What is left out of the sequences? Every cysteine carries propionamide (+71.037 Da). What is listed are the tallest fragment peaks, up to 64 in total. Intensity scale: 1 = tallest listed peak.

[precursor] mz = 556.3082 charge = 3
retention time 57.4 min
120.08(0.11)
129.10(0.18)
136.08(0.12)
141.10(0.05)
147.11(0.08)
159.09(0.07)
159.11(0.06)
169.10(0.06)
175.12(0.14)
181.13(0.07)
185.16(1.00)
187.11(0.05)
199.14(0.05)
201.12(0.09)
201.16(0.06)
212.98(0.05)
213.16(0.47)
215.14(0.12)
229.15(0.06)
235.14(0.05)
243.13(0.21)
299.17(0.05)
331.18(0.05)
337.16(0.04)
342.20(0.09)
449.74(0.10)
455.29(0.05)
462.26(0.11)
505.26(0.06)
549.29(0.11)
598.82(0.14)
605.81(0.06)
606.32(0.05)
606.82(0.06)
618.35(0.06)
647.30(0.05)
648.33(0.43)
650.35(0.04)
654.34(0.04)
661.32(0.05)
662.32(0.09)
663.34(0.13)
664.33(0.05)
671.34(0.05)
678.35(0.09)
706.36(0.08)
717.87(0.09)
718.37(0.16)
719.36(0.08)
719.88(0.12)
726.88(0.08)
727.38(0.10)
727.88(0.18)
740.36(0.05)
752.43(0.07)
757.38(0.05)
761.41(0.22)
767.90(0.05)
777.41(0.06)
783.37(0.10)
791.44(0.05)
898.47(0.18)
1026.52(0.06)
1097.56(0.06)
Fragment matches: -
Peptide candidates: no peptide assigned

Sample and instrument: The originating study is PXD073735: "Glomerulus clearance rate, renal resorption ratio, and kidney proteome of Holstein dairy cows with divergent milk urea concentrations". Species of origin: Bos taurus. Conditions of this sample: strain: German Holstein; material: kidney cortex and medulla; medium: total mixed ration, 15% crude protein. The protease used was trypsin. The measurements were made on Q Exactive HF.